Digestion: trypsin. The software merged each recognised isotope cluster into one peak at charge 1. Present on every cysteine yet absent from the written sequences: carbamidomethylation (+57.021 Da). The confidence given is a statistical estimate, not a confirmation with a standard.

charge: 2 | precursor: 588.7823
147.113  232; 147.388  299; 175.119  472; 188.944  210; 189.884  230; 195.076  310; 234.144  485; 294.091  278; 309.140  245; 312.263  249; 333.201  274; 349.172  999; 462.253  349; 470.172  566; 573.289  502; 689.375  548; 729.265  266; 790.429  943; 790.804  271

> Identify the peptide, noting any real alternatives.
[Gln->pyro-Glu]-QM[Oxidation]QTVQLDSK (99%)

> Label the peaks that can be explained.
147.11 y1; 195.08 b2-CH4SO; 234.14 y2; 349.17 y3; 462.25 y4; 470.17 b4-H2O; 573.29 y5-NH3; 689.38 y6; 790.43 y7